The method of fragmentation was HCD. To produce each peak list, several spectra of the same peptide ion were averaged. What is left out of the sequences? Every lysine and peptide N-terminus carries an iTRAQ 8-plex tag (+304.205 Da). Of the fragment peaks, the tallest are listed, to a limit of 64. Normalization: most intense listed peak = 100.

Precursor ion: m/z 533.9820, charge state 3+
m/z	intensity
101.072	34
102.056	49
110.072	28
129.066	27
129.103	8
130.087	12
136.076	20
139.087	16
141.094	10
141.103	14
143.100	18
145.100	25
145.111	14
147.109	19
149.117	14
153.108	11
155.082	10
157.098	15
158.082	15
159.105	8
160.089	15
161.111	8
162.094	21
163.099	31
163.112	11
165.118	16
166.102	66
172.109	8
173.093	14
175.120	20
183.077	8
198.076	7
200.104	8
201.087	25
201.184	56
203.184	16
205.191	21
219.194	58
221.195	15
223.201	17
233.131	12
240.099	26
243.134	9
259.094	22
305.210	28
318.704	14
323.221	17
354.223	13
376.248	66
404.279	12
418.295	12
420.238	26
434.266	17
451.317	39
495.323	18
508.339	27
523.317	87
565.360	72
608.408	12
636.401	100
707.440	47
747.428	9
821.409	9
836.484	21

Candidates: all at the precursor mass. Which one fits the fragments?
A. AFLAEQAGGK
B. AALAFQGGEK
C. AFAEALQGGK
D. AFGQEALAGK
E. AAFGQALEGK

Option A: AFLAEQAGGK. Tally of matched b and y ions: 9 for A, 2 for B, 5 for C, 4 for D and 3 for E.

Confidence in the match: 99%
Fragment ions: 101.072 -> imm Q, 102.056 -> imm E, 305.210 -> intact tag, 318.704 -> y4++, 376.248 -> b1, 451.317 -> y1, 495.323 -> a2, 508.339 -> y2, 523.317 -> b2, 565.360 -> y3, 608.408 -> a3, 636.401 -> b3, 707.440 -> b4, 747.428 -> y5-NH3, 836.484 -> b5